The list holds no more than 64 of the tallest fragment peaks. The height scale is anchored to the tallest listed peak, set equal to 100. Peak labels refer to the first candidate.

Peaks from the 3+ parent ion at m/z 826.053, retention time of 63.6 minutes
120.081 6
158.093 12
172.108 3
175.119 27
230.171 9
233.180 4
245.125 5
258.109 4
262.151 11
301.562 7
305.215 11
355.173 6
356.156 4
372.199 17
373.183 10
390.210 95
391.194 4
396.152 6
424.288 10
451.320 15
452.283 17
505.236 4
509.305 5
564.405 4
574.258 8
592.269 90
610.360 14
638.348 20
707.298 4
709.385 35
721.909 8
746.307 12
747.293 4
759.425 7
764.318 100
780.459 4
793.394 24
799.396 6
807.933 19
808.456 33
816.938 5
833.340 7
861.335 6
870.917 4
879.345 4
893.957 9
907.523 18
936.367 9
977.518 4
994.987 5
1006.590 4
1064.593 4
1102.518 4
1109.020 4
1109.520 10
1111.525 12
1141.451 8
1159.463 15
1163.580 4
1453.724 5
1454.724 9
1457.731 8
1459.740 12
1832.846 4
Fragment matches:
120.081 → imm(F)
158.093 → y1-NH3
175.119 → y1
245.125 → y2-NH3
258.109 → internal GEA
262.151 → y2
305.215 → tag ion
372.199 → y3-H2O
373.183 → y3-NH3
390.210 → y3
424.288 → a1
452.283 → b1
505.236 → y4
509.305 → b2
574.258 → y5-H2O
592.269 → y5
610.360 → b9²⁺
638.348 → b3
707.298 → y6
709.385 → b4
721.909 → b12-H3PO4²⁺
746.307 → y7-H2O
747.293 → y7-NH3
764.318 → y7
780.459 → a5
793.394 → precursor-H3PO4³⁺
807.933 → b14-H3PO4²⁺
808.456 → b5
861.335 → y8-H2O
870.917 → y18-H3PO4²⁺
879.345 → y8
893.957 → b16-H3PO4²⁺
907.523 → b6
936.367 → y9
994.987 → b18-H3PO4²⁺
1006.590 → b7
1159.463 → y12-H3PO4
ID: (tmtpro)-FGEAVVVGRPGS(ph)GDGDSDQSR
Certainty: near certain
Next best: none found
Monoisotopic mass: 2475.1352 Da
Intensity explained: 80%
From protein: Voltage-dependent R-type calcium channel subunit alpha-1E (Cacna1e, Q61290)
Location: 4-24
Organism: Mus musculus

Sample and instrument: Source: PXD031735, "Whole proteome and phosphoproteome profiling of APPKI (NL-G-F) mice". Material from Mus musculus was analysed. Sample details: material: brain. Digestion was done with trypsin. Run on Q Exactive HF, fragmented with HCD.